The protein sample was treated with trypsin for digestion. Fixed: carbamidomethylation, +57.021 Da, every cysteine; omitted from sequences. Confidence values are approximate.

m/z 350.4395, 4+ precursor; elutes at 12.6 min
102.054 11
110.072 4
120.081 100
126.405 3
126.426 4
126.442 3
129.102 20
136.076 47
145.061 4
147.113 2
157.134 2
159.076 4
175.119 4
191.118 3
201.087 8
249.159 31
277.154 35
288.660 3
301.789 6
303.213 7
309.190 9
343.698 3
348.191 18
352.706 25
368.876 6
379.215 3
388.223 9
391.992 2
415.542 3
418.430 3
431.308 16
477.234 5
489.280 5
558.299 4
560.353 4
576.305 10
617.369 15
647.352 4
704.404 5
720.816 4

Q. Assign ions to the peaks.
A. 147.113 y(1) +K | 303.213 y(2) +R | 431.308 y(3) +K | 560.353 y(4) +E | 617.369 y(5) +G | 309.190 y(5)^2 | 704.404 y(6) +S | 352.706 y(6)^2 | 388.223 y(7)^2 +A | 277.154 b(2) +YL | 348.191 b(3) +A | 477.234 b(4) +E | 129.102 y(1)-H2O | 343.698 y(6)-H2O^2 | 379.215 y(7)-H2O^2 | 249.159 a(2) | 145.061 internal-SG | 159.076 internal-AS | 201.087 internal-AE | 102.054 imm E | 120.081 imm F | 136.076 imm Y

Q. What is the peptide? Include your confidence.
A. YLAEFASGEKRK [confident]

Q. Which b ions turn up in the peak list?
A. b2, b3 and b4.